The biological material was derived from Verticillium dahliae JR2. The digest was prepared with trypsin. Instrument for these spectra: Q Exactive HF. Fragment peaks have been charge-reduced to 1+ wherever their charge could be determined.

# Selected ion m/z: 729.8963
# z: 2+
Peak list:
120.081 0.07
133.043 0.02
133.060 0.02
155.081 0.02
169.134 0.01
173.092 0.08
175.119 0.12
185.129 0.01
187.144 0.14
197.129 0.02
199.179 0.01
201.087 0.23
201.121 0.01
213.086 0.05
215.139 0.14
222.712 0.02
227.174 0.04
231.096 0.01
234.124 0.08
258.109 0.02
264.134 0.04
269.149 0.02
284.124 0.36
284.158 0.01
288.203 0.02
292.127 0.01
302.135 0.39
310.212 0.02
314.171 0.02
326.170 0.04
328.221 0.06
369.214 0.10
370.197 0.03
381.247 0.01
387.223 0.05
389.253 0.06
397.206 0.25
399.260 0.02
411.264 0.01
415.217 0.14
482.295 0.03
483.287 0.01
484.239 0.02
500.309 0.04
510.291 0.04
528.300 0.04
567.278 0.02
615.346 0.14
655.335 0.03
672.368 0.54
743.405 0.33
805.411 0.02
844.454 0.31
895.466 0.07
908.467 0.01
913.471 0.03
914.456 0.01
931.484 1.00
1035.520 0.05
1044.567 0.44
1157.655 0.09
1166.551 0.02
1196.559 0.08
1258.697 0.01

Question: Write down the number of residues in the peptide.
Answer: The peptide has 14 residues.

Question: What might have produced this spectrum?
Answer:
1. AETLLSTAGPETLR (confidence 0.99)

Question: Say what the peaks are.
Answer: y1 175.119 | y2 288.203 | y3 389.253 | y6 672.368 | y7 743.405 | y9 931.484 | y10 1044.567 | y11 1157.655 | y12 1258.697 | b2 201.087 | b3 302.135 | b4 415.217 | b5 528.300 | y6-NH3 655.335 | y9-H2O 913.471 | y9-NH3 914.456 | b3-H2O 284.124 | b4-H2O 397.206 | b5-H2O 510.291 | a2 173.092 | a4 387.223 | a5 500.309 | internal GP 155.081 | internal TL-CO 187.144 | internal TL-H2O 197.129 | internal LL-CO 199.179 | internal LS 201.121 | internal ET-H2O 213.086 | internal TL 215.139 | internal LL 227.174 | internal ET 231.096 | internal TLL-H2O 310.212 | internal TLL 328.221